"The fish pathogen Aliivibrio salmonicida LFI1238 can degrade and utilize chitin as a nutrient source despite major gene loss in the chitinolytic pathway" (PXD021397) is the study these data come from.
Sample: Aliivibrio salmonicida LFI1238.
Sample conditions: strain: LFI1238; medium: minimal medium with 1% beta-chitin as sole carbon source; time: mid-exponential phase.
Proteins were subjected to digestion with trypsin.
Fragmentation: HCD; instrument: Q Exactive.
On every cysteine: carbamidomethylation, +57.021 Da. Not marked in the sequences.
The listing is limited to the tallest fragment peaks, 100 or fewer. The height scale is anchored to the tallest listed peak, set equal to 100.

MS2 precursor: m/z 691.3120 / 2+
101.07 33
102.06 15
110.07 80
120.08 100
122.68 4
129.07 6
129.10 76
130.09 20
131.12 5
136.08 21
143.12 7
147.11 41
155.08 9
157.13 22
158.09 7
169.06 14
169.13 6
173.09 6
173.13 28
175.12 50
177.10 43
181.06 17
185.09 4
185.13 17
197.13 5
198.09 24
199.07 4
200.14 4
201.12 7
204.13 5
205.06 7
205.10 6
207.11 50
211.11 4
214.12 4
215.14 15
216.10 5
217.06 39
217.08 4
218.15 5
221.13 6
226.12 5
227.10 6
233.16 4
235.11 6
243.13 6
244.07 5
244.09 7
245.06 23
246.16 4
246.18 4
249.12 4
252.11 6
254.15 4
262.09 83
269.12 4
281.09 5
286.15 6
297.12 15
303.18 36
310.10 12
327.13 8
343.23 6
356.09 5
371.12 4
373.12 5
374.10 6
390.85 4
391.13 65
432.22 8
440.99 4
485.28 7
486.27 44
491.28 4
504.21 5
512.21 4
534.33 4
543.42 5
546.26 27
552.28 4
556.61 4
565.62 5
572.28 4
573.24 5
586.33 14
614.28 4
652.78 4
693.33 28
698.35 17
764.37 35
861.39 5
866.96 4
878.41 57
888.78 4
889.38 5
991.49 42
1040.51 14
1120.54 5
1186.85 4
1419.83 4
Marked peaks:
ion	m/z
y1	175.12
y2	303.18
y3	432.22
y4	546.26
y5	693.33
y6	764.37
y7	878.41
y8	991.49
y9	1120.54
b2	262.09
b3	391.13
b4	504.21
y1-NH3	158.09
y2-NH3	286.15
y7-NH3	861.39
b2-CH4SO	198.09
b2-H2O	244.07
b2-NH3	245.06
b3-CH4SO	327.13
b3-H2O	373.12
b3-NH3	374.10
immonium Q	101.07
immonium E	102.06
immonium F	120.08
Proposed peptide: M(+15.99)NELNAFNEQR
Reliability: 99%
Mods: oxidation on M1 | Theoretical neutral mass: 1380.6092 Da | Mass error: +0.2 ppm | Cleavages seen: 9 of 10